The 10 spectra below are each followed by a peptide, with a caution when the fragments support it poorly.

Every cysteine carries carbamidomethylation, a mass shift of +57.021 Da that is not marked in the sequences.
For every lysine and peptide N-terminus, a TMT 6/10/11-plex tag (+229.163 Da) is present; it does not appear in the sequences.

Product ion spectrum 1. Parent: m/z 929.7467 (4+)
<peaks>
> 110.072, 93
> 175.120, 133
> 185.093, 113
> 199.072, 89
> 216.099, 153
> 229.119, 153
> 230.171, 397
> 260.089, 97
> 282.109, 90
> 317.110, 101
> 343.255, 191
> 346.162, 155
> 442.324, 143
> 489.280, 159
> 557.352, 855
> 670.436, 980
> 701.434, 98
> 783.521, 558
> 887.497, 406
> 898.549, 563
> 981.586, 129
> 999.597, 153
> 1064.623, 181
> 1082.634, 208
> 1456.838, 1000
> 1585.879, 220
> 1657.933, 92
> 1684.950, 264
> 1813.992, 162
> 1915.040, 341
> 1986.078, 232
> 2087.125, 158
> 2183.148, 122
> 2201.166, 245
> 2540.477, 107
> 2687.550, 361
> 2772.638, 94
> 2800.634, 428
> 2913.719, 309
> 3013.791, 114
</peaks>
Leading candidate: IVDIIDTTGSGDVNTATEVEPKDGEIVGLSGR, 0.99
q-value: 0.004
Annotation: 1456.84 y12 | 670.44 b4 | 557.35 b3 | 898.55 b6 | 783.52 b5 | 887.50 y9 | 230.17 intact tag | 1915.04 y16 | 1684.95 y14 | 2201.17 y19 | 1986.08 y17 | 1585.88 y13 | 1082.63 b8-H2O | 343.26 b1 | 1813.99 y15 | 489.28 y5 | 2087.13 y18 | 216.10 int NT | 999.60 b7 | 229.12 int DI | 442.32 b2 | 175.12 y1 | 981.59 b7-H2O | 2183.15 y19-H2O | 317.11 int GSGD | 701.43 y7 | 260.09 int SGD

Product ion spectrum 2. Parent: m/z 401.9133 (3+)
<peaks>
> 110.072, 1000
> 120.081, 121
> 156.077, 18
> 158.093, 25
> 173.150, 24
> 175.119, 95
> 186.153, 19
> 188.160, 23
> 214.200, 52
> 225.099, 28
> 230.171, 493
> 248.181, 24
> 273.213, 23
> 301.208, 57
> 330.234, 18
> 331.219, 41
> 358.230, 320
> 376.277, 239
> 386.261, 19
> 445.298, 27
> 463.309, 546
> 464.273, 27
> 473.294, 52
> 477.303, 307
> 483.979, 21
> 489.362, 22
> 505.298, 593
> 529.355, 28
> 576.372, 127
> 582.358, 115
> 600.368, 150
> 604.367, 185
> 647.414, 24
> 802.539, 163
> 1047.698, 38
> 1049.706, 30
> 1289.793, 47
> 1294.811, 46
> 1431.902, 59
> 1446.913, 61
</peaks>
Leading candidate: AGFVHSK, 0.99
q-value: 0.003
Annotation: 110.07 immonium H | 505.30 b3 | 463.31 y2 | 230.17 intact tag | 358.23 b2 | 477.30 a3 | 376.28 y1 | 604.37 b4 | 600.37 y3 | 576.37 a4 | 120.08 immonium F | 582.36 y3-H2O | 301.21 b1 | 225.10 int HS | 445.30 y2-H2O | 273.21 a1 | 330.23 a2

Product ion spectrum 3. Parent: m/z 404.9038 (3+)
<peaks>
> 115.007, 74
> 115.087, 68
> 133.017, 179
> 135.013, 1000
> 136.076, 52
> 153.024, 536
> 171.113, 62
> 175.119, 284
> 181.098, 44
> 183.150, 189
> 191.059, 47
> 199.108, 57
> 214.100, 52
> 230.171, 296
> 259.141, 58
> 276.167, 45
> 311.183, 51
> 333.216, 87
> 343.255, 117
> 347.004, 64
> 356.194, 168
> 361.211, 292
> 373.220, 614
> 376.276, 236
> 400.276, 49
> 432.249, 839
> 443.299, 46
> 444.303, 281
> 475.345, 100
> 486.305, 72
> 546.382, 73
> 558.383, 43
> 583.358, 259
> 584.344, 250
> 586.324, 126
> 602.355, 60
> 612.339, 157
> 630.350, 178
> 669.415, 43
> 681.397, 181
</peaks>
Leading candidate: MAPTPIPTR, 0.99
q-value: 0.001
Annotation: 432.25 b2 | 373.22 y3 | 230.17 intact tag | 361.21 b1 | 175.12 y1 | 583.36 y5 | 630.35 b4 | 356.19 y3-NH3 | 612.34 b4-H2O | 333.22 a1 | 486.31 y4 | 171.11 int PT-CO | 602.36 a4 | 259.14 y2-NH3 | 199.11 int PT | 276.17 y2 | 181.10 int PT-H2O

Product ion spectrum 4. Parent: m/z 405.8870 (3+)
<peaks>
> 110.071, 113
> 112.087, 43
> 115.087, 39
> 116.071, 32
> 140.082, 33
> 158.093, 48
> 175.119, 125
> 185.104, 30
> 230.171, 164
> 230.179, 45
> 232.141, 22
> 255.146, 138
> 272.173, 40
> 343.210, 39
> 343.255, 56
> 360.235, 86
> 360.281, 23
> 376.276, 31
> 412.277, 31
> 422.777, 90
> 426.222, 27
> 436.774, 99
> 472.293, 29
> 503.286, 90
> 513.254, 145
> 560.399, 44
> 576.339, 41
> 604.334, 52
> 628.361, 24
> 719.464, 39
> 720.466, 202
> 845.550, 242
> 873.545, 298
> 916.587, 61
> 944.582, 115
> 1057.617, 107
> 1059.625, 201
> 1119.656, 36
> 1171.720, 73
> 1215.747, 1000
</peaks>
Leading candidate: ICTVSGHGR, 0.99
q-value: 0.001
Annotation: 230.17 intact tag | 513.25 y5 | 175.12 y1 | 110.07 immonium H | 503.29 b2 | 343.26 b1 | 604.33 b3 | 158.09 y1-NH3 | 112.09 immonium R-NH3 | 576.34 a3 | 185.10 y3 2+ | 426.22 y4 | 232.14 y2

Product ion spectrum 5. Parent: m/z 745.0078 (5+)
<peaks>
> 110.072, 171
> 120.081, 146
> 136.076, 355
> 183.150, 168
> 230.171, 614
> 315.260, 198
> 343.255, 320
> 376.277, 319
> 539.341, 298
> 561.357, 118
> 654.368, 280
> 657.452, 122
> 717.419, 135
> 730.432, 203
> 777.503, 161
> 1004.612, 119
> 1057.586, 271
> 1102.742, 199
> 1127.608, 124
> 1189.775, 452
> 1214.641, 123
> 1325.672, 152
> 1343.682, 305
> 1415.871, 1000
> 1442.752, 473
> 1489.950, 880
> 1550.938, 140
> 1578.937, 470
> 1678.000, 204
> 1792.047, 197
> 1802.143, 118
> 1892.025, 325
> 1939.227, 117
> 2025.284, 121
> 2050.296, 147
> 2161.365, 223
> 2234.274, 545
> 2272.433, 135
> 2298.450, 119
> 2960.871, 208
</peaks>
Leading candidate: TAASGIPYHSEVPVSLKEAVCEVALDYK, 0.90
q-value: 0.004
Annotation: 230.17 intact tag | 1442.75 b12 | 136.08 immonium Y | 376.28 y1 | 1343.68 b11 | 539.34 y2 | 654.37 y3 | 730.43 b6 | 110.07 immonium H | 1127.61 b9 | 1214.64 b10 | 657.45 int VSLK

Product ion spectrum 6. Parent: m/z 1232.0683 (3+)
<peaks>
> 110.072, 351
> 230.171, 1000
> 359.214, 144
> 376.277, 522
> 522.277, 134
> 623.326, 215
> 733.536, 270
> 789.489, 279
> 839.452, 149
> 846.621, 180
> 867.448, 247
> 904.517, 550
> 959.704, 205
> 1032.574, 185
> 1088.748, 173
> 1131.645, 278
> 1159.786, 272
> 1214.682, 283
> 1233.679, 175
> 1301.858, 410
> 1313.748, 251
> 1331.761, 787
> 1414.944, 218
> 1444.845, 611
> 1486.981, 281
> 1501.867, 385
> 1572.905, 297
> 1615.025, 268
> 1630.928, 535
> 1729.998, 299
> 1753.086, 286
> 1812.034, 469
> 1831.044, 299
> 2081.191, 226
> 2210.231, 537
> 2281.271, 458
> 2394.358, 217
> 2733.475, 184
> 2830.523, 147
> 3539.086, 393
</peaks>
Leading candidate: SKDDQVTVIGAGVTLHEALAAAELLKK, 0.99
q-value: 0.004
Annotation: 230.17 intact tag | 1331.76 b8 | 1444.85 b9 | 904.52 b4 | 376.28 y1 | 1812.03 b14-H2O | 1301.86 y8 | 1501.87 b10 | 110.07 immonium H | 1572.91 b11 | 1214.68 b7-H2O | 789.49 b3 | 1131.65 b6 | 1159.79 y6 | 733.54 y2 | 1615.03 y11 | 1313.75 b8-H2O | 1414.94 y9 | 959.70 y4 | 1032.57 b5 | 846.62 y3 | 1088.75 y5

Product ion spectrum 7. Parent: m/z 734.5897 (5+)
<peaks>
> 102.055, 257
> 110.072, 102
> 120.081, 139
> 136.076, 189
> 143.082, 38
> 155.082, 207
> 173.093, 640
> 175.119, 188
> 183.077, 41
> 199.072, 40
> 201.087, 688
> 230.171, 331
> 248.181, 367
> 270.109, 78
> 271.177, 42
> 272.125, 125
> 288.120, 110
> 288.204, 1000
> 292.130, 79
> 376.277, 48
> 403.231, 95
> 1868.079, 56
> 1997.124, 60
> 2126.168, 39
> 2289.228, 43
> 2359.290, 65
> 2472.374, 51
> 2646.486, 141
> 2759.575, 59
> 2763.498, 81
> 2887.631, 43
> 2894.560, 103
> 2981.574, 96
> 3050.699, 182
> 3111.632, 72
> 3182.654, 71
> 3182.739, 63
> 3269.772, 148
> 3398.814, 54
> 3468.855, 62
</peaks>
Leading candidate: AEAESMYQIKYEELQSLAGKHGDDLR, 0.60; else something unlisted, 0.40
Annotation: 288.20 y2 | 230.17 intact tag | 102.06 immonium E | 136.08 immonium Y | 175.12 y1 | 288.12 int AES | 110.07 immonium H | 403.23 y3 | 270.11 int AES-H2O | 271.18 y2-NH3

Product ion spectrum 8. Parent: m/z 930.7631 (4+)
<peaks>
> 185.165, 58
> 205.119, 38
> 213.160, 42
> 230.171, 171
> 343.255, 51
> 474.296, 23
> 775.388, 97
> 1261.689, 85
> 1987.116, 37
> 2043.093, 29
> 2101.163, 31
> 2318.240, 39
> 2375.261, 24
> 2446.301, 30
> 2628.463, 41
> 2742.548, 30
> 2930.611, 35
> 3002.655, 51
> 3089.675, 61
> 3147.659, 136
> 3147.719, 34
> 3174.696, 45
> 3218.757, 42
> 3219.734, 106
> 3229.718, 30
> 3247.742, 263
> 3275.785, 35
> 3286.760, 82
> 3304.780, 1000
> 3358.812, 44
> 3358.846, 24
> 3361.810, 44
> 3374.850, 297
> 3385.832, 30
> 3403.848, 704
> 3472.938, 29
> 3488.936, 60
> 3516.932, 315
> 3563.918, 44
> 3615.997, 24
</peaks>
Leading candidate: LMGEDEKPAAKENSEGAGAKASSAGVLVS, 0.90
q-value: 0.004
Annotation: 230.17 intact tag | 775.39 b5 | 1261.69 b7 | 3286.76 b25-NH3 | 343.26 b1 | 205.12 y2 | 1987.12 b12 | 2930.61 b20 | 2101.16 b13 | 3385.83 b26-NH3 | 3229.72 b24-NH3 | 474.30 b2

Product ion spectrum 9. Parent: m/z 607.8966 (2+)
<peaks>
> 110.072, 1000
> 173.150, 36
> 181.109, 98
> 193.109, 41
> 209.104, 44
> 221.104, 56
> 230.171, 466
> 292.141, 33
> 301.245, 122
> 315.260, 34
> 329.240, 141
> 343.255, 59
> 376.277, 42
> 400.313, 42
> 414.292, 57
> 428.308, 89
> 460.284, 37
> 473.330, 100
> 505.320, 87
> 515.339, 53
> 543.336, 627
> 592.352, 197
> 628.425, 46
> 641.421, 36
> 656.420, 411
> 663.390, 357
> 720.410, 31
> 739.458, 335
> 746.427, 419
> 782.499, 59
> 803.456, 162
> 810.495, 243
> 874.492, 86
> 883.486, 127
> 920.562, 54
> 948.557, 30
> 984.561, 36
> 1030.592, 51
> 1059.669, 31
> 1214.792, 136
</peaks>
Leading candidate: LALNTPK, 0.70; else AITLNPK, 0.20
More than one peptide fits the precursor and some of the fragments.
Annotation (first sequence): 230.17 intact tag | 1214.79 p | 473.33 y2 | 343.26 b1 | 414.29 b2 | 376.28 y1 | 641.42 b4 | 315.26 a1

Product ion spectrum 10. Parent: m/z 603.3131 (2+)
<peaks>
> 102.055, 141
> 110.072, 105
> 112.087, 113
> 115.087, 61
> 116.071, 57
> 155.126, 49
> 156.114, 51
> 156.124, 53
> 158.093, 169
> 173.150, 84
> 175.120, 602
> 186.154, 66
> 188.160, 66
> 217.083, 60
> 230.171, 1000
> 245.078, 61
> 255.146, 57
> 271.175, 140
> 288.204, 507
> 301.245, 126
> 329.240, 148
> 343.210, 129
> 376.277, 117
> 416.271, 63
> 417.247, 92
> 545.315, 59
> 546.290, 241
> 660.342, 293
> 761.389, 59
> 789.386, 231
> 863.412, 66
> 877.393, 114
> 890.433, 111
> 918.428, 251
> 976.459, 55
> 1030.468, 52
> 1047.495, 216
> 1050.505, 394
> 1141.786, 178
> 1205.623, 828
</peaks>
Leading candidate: VSEDEELR, 0.99
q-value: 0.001
Annotation: 230.17 intact tag | 1205.62 p | 175.12 y1 | 288.20 y2 | 660.34 b4 | 918.43 b6 | 546.29 y4 | 789.39 b5 | 158.09 y1-NH3 | 329.24 b1 | 102.06 immonium E | 271.18 y2-NH3 | 301.25 a1 | 877.39 y7 | 112.09 immonium R-NH3 | 890.43 a6 | 417.25 y3 | 416.27 b2 | 245.08 int ED | 217.08 int SE | 545.32 b3 | 761.39 a5

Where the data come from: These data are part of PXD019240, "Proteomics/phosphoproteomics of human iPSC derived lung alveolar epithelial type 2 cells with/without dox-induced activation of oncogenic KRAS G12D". Sample organism: Homo sapiens. Enzymatic digestion was performed using trypsin. MS instrument: Q Exactive HF-X. The software merged each recognised isotope cluster into one peak at charge 1.